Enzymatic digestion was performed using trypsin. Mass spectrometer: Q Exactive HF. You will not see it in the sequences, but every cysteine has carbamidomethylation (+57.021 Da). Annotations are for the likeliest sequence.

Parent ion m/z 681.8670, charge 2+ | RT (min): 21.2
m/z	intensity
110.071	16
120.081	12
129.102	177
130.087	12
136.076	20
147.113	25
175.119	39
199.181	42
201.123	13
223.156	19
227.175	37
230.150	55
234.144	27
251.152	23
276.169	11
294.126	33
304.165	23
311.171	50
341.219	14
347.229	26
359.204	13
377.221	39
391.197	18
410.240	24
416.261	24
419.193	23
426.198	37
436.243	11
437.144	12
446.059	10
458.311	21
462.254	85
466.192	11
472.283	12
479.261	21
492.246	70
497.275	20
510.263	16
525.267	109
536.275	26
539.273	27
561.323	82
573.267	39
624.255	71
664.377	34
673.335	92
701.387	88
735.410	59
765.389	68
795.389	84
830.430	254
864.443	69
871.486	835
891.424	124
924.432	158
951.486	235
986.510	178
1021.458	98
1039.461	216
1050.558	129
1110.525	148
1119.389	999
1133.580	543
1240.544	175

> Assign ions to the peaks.
871.486	y8
1133.580	y10
986.510	y9
129.102	y1-H2O
525.267	int PNVVD
462.254	y4
561.323	y5
492.246	b4
230.150	b2
311.171	int PNV
377.221	b3
426.198	int DPNV
234.144	y2
347.229	y3
147.113	y1
410.240	int PNVV
391.197	int KFD
359.204	b3-H2O
120.081	Imm-F
130.087	y1-NH3
436.243	y8²⁺

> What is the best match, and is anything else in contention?
TKFDPNVVDLSK, 99%

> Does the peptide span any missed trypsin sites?
1 missed: after K2.

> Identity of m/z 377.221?
Assignment for m/z 377.221: b3, i.e. the first 3 residues (TKF), charge 1+.

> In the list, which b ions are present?
b2, b3 and b4.